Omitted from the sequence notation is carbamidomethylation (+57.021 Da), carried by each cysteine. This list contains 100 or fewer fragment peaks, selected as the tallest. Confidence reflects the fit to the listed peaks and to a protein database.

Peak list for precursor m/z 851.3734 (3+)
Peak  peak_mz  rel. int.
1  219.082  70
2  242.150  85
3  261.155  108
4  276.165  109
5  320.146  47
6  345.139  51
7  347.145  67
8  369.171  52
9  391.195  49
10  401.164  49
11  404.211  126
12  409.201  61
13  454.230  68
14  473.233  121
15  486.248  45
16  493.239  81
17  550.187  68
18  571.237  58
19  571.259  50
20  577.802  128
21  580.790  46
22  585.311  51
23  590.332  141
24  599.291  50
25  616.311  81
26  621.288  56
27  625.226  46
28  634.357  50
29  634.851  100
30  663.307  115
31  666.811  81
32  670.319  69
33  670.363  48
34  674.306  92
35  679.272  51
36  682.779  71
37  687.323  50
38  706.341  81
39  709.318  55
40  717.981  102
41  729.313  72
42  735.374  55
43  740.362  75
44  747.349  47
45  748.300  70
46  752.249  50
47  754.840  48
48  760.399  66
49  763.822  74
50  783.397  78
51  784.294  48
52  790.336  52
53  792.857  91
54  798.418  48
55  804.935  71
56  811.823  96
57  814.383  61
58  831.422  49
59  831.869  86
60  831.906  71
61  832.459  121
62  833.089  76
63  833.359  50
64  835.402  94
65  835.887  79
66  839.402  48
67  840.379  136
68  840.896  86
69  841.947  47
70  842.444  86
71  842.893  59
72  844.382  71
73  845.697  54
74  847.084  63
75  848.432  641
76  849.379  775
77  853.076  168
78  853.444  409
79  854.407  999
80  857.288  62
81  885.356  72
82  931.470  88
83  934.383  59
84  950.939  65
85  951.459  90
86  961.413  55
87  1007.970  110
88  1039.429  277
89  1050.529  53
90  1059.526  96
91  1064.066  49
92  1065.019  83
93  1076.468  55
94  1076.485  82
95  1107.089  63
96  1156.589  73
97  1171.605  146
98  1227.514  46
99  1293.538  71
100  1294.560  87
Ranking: {"AAEEHDMIASGDHEEFPVNPDNK": 0.90}
Mods: none
Share of listed intensity explained: 11%
Cleavages seen: 10 of 22
Neutral mass: 2551.098 Da
Order not shown by the fragments: A1-E4, H5-M7, I8-A9, S10-D12, P17-N19, P20-D21, N22-K23
What each peak is: 261.155 = y2 | 401.164 = b4 | 473.233 = y4 | 663.307 = y11 2+ | 682.779 = b13 2+ | 783.397 = y7 | 784.294 = b7 | 792.857 = y14 2+ | 811.823 = b15 2+ | 845.697 = p-NH3 3+ | 885.356 = b16 2+ | 1059.526 = y9 | 1076.468 = y19 2+ | 1227.514 = b12

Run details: Source species: Arabidopsis thaliana. GS-tagged KNL2 was affinity-purified on IgG magnetic beads from PSB-D cell extracts, separated by SDS-PAGE, and the gel lanes were sliced and digested in-gel with trypsin. Peptides were run on a C18 nanoLC coupled to a maXis plus UHR-QTOF with DDA and CID. The sample: extract: IgG bead affinity purification, in-gel tryptic digest. The proteins had been digested by trypsin. For these measurements the instrument was maXis.